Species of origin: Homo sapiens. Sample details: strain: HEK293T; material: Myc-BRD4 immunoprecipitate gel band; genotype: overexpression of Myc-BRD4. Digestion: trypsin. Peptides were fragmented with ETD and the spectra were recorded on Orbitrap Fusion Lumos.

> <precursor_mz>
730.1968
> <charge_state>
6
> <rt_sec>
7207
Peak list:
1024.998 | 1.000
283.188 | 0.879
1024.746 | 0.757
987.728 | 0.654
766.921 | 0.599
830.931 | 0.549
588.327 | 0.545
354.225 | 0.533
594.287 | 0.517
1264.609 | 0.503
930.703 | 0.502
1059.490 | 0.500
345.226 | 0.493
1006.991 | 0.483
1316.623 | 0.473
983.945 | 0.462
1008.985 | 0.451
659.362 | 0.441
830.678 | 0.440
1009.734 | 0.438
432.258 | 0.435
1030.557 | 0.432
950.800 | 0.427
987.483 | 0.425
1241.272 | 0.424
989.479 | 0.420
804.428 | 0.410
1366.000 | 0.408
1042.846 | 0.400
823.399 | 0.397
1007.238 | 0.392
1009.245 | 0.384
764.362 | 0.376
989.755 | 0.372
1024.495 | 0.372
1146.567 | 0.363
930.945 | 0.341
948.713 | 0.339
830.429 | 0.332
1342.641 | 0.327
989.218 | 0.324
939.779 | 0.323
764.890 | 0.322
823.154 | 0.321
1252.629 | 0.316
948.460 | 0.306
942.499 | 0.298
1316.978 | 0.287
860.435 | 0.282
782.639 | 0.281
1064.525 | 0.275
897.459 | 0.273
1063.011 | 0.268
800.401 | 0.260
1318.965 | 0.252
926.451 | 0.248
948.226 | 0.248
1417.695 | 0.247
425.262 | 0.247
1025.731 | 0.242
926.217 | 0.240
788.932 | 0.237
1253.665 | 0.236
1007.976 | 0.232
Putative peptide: KHAAYAWPFYKPVDVEALGLHDYC(cam)DIIKHPMDM(ox)STIK (0.55); else KHAAYAWPFYKPVDVEALGLHDYC(cam)DIIKHPM(ox)DMSTIK (0.35)
Protein match: Bromodomain-containing protein 4 (BRD4, O60885) | Position in protein: 368-404 | Observed mass: 4375.137 Da
Explained peaks (best match): 345.226 (z3), 432.258 (z4), 594.287 (z10^2+), 764.890 (z13^2+), 983.945 (z16^2+), 283.188 (c2), 354.225 (c3), 425.262 (c4), 588.327 (c5), 659.362 (c6), 942.499 (c8), 1252.629 (c10), 788.932 (c13^2+), 804.428 (c21^3+)